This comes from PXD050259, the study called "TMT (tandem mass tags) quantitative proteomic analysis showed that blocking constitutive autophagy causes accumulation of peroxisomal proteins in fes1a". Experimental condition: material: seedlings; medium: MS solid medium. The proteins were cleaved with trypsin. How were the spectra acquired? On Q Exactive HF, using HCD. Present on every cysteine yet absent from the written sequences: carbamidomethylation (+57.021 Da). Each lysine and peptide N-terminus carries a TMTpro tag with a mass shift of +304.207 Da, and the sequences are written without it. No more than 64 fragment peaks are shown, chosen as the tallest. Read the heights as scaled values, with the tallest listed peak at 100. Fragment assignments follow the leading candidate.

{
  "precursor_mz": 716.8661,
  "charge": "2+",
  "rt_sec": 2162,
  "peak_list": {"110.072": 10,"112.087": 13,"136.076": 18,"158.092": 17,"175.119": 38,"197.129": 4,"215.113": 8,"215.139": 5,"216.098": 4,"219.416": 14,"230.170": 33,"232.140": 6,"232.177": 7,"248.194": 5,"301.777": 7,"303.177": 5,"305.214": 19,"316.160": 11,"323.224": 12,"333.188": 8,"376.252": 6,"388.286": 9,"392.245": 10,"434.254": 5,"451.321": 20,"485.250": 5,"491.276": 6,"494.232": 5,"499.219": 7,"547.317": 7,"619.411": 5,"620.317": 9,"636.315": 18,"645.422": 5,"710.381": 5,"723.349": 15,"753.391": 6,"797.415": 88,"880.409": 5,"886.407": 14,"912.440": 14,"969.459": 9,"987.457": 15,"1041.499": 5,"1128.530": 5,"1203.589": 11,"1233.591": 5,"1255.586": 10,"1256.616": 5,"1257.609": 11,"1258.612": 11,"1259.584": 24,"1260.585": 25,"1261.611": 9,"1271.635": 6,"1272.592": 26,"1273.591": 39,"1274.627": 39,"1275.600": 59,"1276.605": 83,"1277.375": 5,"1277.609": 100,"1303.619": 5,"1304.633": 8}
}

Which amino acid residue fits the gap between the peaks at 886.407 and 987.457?
Gap: 101.050 | Match: threonine (T) | Residue mass: 101.048

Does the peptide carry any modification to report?
None to report.

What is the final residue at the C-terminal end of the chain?
R, that is, arginine.

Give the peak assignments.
{"112.09": "immonium R-NH3", "136.08": "immonium Y", "158.09": "y1-NH3", "175.12": "y1", "215.11": "y2-NH3", "232.14": "y2", "305.21": "whole tag", "316.16": "y3-NH3", "333.19": "y3", "392.25": "b1", "547.32": "y5", "636.32": "b3", "710.38": "y6", "723.35": "b4", "797.42": "y7", "886.41": "b5", "912.44": "y8", "987.46": "b6", "1258.61": "b9"}

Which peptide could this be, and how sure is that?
{"SEDSYTITGR": 0.99}

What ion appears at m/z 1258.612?
The peak at m/z 1258.612 belongs to b9, i.e. the first 9 residues (SEDSYTITG), charge 1+.

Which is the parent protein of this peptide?
ER membrane protein complex subunit 7 homolog (At4g32130, Q8VY97), residues 30 to 39 (not unique: other genes encoding it, 2).

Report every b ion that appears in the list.
b1, b3, b4, b5, b6 and b9.